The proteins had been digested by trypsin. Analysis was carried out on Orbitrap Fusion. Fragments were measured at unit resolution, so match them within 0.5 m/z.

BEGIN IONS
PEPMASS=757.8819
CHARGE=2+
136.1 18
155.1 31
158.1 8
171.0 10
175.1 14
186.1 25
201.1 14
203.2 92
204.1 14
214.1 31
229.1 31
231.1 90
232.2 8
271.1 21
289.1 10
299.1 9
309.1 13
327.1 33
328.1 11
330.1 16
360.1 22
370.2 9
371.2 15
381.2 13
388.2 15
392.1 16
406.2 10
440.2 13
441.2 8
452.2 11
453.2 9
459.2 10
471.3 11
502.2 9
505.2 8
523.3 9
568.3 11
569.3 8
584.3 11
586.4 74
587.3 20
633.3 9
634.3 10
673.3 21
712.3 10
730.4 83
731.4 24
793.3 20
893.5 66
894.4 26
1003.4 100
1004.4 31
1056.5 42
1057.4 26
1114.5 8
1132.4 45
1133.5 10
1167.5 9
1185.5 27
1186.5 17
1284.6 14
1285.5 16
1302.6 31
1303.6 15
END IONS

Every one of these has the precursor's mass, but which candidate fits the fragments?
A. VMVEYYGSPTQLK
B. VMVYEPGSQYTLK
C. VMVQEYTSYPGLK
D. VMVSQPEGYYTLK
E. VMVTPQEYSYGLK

A; VMVEYYGSPTQLK.

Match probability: 0.99
Identified fragments:
203.2 a2
231.1 b2
730.4 y7
586.4 y5
893.5 y8
1056.5 y9
1185.5 y10
894.4 y8 isotope
1057.4 y9 isotope
731.4 y7 isotope
673.3 y6
587.3 y5 isotope
136.1 Imm-Y
1186.5 y10 isotope
330.1 b3
388.2 y3
371.2 y3-NH3
1284.6 y11
471.3 y4-H2O
568.3 y5-H2O
459.2 b4
370.2 y3-H2O